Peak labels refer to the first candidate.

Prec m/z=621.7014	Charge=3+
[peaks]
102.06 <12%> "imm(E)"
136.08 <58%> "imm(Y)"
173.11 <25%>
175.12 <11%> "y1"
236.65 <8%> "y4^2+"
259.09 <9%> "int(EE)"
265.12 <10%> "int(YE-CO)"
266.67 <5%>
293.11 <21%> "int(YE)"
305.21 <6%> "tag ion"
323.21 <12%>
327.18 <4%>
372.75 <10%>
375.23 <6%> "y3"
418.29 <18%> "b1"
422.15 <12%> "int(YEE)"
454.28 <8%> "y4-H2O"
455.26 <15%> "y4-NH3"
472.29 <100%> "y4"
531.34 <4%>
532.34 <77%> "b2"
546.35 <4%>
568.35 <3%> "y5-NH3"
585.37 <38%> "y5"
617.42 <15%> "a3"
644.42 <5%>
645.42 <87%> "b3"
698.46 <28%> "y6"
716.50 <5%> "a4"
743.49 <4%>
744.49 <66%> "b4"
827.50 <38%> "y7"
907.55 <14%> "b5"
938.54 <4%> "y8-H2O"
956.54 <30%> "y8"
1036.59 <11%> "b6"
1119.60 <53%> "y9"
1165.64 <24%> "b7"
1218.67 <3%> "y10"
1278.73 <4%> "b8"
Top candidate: [iTRAQ8plex]-LNLVYEELLPSIR
Confidence in the match: 0.99
Other candidates: none found
Modifications: an iTRAQ 8-plex tag on the N-terminus | Precursor error: +0.2 ppm | Bond coverage: 11 of 12 | Observed mass: 1862.082 Da

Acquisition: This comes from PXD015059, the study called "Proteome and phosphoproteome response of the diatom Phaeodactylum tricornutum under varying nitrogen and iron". The sample derives from Phaeodactylum tricornutum. Experimental condition: material: cells. The proteins were cleaved with trypsin. The instrument in this experiment was LTQ Orbitrap Velos.